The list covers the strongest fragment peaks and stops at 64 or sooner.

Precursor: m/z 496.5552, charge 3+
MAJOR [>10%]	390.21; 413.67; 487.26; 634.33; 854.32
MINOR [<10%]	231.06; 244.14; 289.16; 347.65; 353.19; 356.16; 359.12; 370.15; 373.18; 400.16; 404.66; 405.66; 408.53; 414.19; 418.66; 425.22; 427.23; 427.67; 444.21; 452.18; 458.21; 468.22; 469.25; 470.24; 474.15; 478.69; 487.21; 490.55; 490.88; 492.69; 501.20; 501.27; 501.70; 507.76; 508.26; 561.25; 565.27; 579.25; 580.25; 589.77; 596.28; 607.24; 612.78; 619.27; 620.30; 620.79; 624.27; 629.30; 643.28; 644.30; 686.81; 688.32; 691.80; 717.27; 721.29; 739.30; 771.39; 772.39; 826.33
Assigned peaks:
231.06: b2
244.14: y4^2
289.16: y2
359.12: b3
373.18: y3-NH3
390.21: y3
400.16: int. DHF
418.66: b7-H2O^2
427.67: b7^2
458.21: y11^3
469.25: y4-H2O
470.24: y4-NH3
474.15: b4
487.26: y4
490.55: prec-H2O^3
490.88: prec-NH3^3
492.69: b8-NH3^2
501.20: b8^2
501.70: b8^2+i
507.76: y8^2
565.27: y9^2
620.30: y10-H2O^2
620.79: y10-NH3^2
629.30: y10^2
634.33: y5
686.81: y11^2
717.27: b6
771.39: y6
826.33: a7
854.32: b7
Sequences that fit:
- DDQDKDHFPTNR (99%)
Modifications: none; Elemental formula: C61H90N20O24; Theoretical neutral mass: 1486.6437 Da; Error: +0.1 ppm; Explained intensity: 72%; Backbone bonds with an ion: 9 of 11; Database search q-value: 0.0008; Protein's organism: Cicer arietinum; Observed mass: 1486.644 Da; Stretches of unproven order: K5-D6, N11-R12

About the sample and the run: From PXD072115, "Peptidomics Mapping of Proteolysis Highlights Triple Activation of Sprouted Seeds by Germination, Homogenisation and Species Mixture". Spectra were acquired on timsTOF Pro.